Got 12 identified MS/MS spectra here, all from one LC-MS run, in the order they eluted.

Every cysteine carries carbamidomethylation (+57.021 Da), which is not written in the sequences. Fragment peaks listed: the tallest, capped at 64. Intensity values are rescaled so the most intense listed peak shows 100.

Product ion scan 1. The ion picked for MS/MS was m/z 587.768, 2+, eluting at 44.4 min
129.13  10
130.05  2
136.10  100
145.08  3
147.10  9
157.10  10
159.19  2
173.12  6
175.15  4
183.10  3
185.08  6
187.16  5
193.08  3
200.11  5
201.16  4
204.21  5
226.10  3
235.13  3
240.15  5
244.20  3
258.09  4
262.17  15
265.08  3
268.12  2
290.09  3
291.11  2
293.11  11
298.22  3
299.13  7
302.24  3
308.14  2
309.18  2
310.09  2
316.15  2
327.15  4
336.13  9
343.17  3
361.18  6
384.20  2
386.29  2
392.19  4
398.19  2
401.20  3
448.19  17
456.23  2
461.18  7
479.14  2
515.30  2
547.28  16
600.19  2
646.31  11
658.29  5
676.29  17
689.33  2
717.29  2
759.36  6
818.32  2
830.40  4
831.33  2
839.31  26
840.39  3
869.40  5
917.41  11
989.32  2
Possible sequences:
1. DGYYEVSVDK (0.99)
Modified residues: none | Monoisotopic mass: 1173.5190 Da | Matched intensity: 58%
Fragment matches: 136.10 imm. Y, 839.31 y7, 448.19 y4, 676.29 y6, 547.28 y5, 262.17 y2, 129.13 y1-H2O, 336.13 b3, 147.10 y1, 173.12 b2, 361.18 y3, 658.29 y6-H2O, 244.20 y2-H2O, 840.39 y7 isotope, 343.17 y3-H2O, 145.08 a2, 308.14 a3

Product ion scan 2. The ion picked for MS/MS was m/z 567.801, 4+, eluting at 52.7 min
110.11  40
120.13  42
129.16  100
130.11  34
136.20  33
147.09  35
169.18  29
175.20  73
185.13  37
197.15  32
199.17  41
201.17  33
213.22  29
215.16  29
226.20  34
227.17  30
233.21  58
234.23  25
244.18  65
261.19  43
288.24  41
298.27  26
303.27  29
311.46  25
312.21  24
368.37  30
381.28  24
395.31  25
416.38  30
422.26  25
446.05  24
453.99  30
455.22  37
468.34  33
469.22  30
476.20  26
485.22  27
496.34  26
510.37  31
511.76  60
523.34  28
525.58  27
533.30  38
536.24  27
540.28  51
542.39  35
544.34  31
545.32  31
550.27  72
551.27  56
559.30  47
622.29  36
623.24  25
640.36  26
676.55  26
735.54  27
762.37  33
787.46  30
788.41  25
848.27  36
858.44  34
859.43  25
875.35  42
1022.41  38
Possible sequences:
1. KLENHLAEM(+15.99)VTQANEQLKR (0.99)
Modified residues: oxidation on M9 | Monoisotopic mass: 2267.1692 Da | Matched intensity: 19%
Fragment matches: 175.20 y1, 110.11 imm. H, 622.29 b5, 858.44 y7, 468.34 b8(2+), 544.34 y4, 368.37 b6(2+), 787.46 y6, 416.38 y3, 303.27 y2, 485.22 b4, 735.54 b6, 676.55 y17(3+)

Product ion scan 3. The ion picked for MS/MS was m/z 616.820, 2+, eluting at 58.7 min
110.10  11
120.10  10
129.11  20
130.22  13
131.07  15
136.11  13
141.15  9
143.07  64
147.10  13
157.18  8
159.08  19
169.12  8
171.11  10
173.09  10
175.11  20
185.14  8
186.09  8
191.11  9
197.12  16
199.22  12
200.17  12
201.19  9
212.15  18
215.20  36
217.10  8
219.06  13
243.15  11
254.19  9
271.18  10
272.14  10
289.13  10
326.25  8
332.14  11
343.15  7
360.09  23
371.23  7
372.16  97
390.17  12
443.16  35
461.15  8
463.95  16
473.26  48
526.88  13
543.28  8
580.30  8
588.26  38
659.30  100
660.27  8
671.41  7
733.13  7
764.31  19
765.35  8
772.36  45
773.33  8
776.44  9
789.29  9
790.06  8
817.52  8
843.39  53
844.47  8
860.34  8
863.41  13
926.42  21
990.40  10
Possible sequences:
1. EIM(+15.99)ALADIANR (0.99)
Modified residues: oxidation on M3 | Monoisotopic mass: 1231.6231 Da | Matched intensity: 55%
Fragment matches: 659.30 y6, 372.16 b3-H2O, 843.39 y8, 473.26 y4, 772.36 y7, 588.26 y5, 215.20 a2, 443.16 b4-H2O, 360.09 y3, 926.42 b9-H2O, 175.11 y1, 390.17 b3, 243.15 b2, 990.40 y9, 272.14 y2-NH3, 271.18 y2-H2O, 289.13 y2, 461.15 b4, 660.27 y6 isotope, 844.47 y8 isotope, 773.33 y7 isotope, 343.15 y3-NH3

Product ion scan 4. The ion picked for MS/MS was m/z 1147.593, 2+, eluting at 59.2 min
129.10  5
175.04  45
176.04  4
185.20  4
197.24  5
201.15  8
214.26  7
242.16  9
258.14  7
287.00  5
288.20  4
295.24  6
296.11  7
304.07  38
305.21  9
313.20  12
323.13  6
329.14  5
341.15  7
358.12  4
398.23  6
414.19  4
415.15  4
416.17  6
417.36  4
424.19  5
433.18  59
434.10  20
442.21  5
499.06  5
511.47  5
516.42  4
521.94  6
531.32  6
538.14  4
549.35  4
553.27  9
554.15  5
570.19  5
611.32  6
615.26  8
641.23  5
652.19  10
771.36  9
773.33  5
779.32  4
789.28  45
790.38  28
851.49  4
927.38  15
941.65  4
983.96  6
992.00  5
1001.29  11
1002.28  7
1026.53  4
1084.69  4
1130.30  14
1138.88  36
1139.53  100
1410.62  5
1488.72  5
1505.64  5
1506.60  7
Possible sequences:
1. QLAEQVQAGVLRPDQIDEER (0.90)
Modified residues: none | Monoisotopic mass: 2293.1662 Da | Matched intensity: 59%
Fragment matches: 433.18 y3, 175.04 y1, 789.28 y6, 304.07 y2, 1138.88 precursor-H2O(2+), 790.38 y6 isotope, 434.10 y3 isotope, 927.38 y16(2+), 313.20 b3, 1001.29 y8, 652.19 b6-NH3, 242.16 b2, 771.36 y6-H2O, 553.27 b5-NH3, 1002.28 y8 isotope, 296.11 b3-NH3, 295.24 b3-H2O, 416.17 y3-NH3, 424.19 b4-H2O, 442.21 b4, 570.19 b5, 1505.64 b14, 641.23 a6, 1488.72 b14-NH3, 287.00 y2-NH3, 415.15 y3-H2O, 414.19 a4, 779.32 b7-H2O, 851.49 b8-NH3

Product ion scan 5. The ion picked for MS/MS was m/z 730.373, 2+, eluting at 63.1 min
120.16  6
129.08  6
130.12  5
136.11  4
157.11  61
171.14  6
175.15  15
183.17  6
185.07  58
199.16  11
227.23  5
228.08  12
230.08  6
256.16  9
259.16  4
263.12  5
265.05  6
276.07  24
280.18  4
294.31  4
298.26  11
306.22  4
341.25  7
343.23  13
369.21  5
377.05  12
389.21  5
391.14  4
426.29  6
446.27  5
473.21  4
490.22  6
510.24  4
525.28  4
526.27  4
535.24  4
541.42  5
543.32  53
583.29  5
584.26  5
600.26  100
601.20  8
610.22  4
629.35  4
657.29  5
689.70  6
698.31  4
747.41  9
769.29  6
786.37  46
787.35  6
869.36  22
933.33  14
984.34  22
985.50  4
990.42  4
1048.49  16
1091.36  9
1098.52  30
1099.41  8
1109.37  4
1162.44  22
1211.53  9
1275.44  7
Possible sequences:
1. ALLNDM(+15.99)WGPGLTR (0.99)
Modified residues: oxidation on M6 | Monoisotopic mass: 1458.7289 Da | Matched intensity: 61%
Fragment matches: 600.26 y6, 157.11 a2, 185.07 b2, 543.32 y5, 786.37 y7, 276.07 y2, 1162.44 y10, 1048.49 y9, 175.15 y1, 933.33 y8, 298.26 b3, 601.20 y6 isotope, 769.29 y7-NH3, 787.35 y7 isotope, 389.21 y3, 657.29 b6-NH3, 446.27 y4, 583.29 y6-NH3, 510.24 b5-NH3, 259.16 y2-NH3, 526.27 y5-NH3, 525.28 y5-H2O, 280.18 b3-H2O

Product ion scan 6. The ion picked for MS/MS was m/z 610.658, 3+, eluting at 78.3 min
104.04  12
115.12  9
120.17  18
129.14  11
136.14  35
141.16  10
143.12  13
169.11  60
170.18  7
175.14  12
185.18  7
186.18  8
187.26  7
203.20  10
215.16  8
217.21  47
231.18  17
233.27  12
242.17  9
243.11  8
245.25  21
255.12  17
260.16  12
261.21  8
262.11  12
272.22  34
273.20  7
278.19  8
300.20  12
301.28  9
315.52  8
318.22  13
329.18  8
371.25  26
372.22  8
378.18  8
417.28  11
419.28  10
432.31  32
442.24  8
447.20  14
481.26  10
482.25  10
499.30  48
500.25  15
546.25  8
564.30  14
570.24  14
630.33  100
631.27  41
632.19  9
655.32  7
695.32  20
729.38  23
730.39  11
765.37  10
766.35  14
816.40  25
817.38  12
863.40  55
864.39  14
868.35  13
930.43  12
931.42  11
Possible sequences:
1. AAADLQLQGVPAMFVNGK (0.99)
Modified residues: none | Monoisotopic mass: 1828.9506 Da | Matched intensity: 26%
Fragment matches: 863.40 y8, 432.31 y8(2+), 695.32 y6, 120.17 imm. F, 864.39 y8 isotope, 766.35 y7, 564.30 y5, 570.24 b6, 143.12 b2, 868.35 b9, 318.22 y3, 104.04 imm. M, 417.28 y4, 115.12 a2, 442.24 b5, 186.18 a3 or y2-H2O, 546.25 y5-H2O, 329.18 b4, 655.32 a7

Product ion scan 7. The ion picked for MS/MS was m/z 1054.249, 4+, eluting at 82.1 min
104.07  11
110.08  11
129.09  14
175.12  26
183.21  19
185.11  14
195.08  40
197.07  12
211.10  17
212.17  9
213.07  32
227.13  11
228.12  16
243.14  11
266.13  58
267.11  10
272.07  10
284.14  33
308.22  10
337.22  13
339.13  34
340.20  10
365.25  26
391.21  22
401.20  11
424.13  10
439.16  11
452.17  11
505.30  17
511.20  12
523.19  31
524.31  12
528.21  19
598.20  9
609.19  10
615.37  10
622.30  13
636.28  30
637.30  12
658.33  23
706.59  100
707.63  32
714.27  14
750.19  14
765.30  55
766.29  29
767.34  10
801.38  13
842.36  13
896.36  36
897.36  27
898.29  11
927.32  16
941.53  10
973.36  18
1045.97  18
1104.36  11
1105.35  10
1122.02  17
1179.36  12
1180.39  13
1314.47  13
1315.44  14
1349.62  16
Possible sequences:
1. GHAVSALEMPDAPLQPGWDRPETPYSPPLMMQWHSER (0.99)
Modified residues: none | Monoisotopic mass: 4212.9608 Da | Matched intensity: 57%
Fragment matches: 706.59 y11(2+), 266.13 b3, 765.30 b8, 195.08 b2, 896.36 b9, 523.19 b6, 636.28 b7, 766.29 b8 isotope, 365.25 b4, 175.12 y1, 391.21 y3, 183.21 b4(2+), 528.21 y4, 973.36 y7, 1122.02 y18(2+), 505.30 b6-H2O, 1349.62 y22(2+) or b25-H2O(2+), 714.27 y5, 842.36 y6, 1314.47 y10, 524.31 b6 isotope, 637.30 b7 isotope, 1179.36 b12 or y19(2+), 511.20 y4-NH3, 104.07 imm. M, 452.17 b5, 110.08 imm. H, 1104.36 y8, 609.19 y9(2+)

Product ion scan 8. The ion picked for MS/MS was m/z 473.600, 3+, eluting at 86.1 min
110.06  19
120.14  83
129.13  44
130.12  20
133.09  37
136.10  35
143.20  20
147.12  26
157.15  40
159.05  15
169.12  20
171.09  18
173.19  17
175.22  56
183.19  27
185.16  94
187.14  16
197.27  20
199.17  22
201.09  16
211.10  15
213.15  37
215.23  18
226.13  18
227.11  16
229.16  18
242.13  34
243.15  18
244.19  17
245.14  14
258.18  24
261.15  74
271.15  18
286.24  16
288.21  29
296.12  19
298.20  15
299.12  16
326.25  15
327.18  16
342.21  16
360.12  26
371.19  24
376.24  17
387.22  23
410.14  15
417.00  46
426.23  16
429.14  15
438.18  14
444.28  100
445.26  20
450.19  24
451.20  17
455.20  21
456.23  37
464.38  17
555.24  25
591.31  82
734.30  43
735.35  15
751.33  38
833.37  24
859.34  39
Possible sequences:
1. ALLQELCFGVLR (0.99)
Modified residues: only the fixed ones | Monoisotopic mass: 1417.7752 Da | Matched intensity: 36%
Fragment matches: 444.28 y4, 185.16 b2, 120.14 imm. F, 591.31 y5, 175.22 y1, 157.15 a2, 751.33 y6, 288.21 y2, 555.24 b5, 387.22 y3, 445.26 y4 isotope, 271.15 y2-NH3, 376.24 y6(2+), 426.23 b4, 298.20 b3

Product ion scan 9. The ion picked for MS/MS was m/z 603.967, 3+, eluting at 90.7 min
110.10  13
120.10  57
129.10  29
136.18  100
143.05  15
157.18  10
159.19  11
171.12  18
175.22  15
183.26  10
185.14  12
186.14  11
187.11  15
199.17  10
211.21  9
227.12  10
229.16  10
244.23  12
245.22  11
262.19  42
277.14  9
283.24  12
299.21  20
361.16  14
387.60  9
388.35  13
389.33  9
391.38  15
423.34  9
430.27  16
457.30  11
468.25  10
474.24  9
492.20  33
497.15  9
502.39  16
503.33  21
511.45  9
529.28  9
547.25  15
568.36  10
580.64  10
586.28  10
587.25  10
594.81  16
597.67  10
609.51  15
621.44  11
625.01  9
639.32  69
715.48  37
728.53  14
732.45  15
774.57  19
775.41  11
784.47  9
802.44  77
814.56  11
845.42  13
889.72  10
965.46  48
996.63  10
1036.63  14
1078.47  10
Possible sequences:
1. FNVSVGQIYYFTESR (0.99)
Modified residues: none | Monoisotopic mass: 1808.8733 Da | Matched intensity: 51%
Fragment matches: 136.18 imm. Y, 802.44 y6, 639.32 y5, 120.10 imm. F, 965.46 y7, 262.19 y2 or b2, 492.20 y4, 430.27 b4-H2O, 547.25 b5, 175.22 y1, 391.38 y3, 732.45 b7, 361.16 b3, 845.42 b8, 244.23 y2-H2O or b2-H2O, 586.28 b10(2+) or b6-H2O, 157.18 y1-H2O, 423.34 b8(2+), 529.28 b5-H2O, 474.24 y4-H2O or y7-H2O(2+)

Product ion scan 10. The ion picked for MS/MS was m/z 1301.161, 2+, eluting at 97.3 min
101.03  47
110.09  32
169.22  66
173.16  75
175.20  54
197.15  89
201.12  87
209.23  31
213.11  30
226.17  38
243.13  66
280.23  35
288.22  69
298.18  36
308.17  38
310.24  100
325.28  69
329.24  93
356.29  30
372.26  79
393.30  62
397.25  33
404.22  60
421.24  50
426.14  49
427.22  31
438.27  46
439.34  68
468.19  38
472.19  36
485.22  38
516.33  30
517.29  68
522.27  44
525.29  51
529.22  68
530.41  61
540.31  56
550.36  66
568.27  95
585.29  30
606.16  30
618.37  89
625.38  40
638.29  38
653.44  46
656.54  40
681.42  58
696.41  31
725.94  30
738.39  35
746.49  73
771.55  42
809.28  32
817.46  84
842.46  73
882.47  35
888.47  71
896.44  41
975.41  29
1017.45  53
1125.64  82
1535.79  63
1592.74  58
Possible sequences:
1. TVQPVLEELGPEYEEAAQTLGATR (0.99)
Modified residues: none | Monoisotopic mass: 2600.2970 Da | Matched intensity: 32%
Fragment matches: 329.24 b3, 618.37 y6, 201.12 b2, 817.46 y8, 173.16 a2, 746.49 y7, 888.47 y9, 517.29 y5, 1535.79 y14, 404.22 y4, 1592.74 y15, 175.20 y1, 1017.45 y10, 525.29 b5, 426.14 b4, 896.44 b8, 638.29 b6

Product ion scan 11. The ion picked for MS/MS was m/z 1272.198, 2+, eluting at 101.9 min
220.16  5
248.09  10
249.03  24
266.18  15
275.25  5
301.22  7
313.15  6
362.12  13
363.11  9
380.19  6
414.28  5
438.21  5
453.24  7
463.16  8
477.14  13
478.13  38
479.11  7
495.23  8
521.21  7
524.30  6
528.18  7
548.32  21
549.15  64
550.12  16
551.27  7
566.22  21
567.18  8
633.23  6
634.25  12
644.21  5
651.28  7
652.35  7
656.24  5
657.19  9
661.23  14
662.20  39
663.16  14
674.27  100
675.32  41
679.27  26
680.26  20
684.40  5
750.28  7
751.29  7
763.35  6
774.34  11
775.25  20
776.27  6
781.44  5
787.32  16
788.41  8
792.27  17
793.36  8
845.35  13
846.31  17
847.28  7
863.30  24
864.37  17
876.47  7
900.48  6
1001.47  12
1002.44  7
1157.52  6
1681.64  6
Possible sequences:
1. QHNDAILAPLIEAGVTLLPNTSGAK (0.99)
Modified residues: none | Monoisotopic mass: 2542.3755 Da | Matched intensity: 80%
Fragment matches: 674.27 y7, 549.15 b5-NH3, 675.32 y7 isotope, 662.20 b6-NH3, 478.13 b4-NH3, 679.27 b6, 863.30 b8, 249.03 b2-NH3, 566.22 b5, 775.25 b7-NH3, 846.31 b8-NH3, 792.27 b7, 864.37 b8 isotope, 550.12 b5-NH3 isotope, 787.32 y8, 266.18 b2, 661.23 b6-H2O, 663.16 b6-NH3 isotope, 362.12 y4 or b3-H2O, 845.35 b8-H2O, 477.14 b4-H2O, 1001.47 y10, 774.34 b7-H2O, 248.09 b2-H2O, 657.19 y7-NH3, 788.41 y8 isotope, 495.23 b4, 567.18 b5 isotope, 793.36 b7 isotope, 463.16 y5, 1002.44 y10 isotope, 876.47 y18(2+), 651.28 a6, 847.28 b8-NH3 isotope, 479.11 b4-NH3 isotope, 900.48 y9, 380.19 b3, 1157.52 y12, 776.27 b7-NH3 isotope, 275.25 y3, 656.24 y7-H2O

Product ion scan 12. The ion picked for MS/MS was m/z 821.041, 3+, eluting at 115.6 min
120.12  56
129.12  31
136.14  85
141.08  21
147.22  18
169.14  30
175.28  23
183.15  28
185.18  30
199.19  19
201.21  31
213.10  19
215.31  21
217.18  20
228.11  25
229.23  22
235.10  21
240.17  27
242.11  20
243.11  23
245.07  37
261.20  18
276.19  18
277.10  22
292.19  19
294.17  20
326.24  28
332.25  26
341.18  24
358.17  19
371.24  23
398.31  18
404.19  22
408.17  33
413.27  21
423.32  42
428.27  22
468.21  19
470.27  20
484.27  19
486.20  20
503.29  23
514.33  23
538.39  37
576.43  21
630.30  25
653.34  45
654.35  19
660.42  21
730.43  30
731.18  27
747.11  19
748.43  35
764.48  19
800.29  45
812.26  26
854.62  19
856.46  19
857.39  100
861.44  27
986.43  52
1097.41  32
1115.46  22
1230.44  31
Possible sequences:
1. EDYLNLIEQLDEEGFDDFTR (0.99)
Modified residues: none | Monoisotopic mass: 2460.0969 Da | Matched intensity: 42%
Fragment matches: 857.39 y7, 136.14 imm. Y, 120.12 imm. F, 986.43 y8, 653.34 y5, 800.29 y6, 423.32 y3, 538.39 y4, 245.07 b2, 748.43 b6, 408.17 b3, 1230.44 y10, 861.44 b7, 175.28 y1, 503.29 b4-H2O, 1115.46 y9, 217.18 a2, 654.35 y5 isotope, 276.19 y2

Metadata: Species sampled: Salmonella phage SPN3US. The sample: material: cells; medium: M9CA medium with glucose. The protease here was trypsin. Measured on Orbitrap Fusion Lumos. Low-resolution MS/MS; allow 0.5 m/z on fragment masses.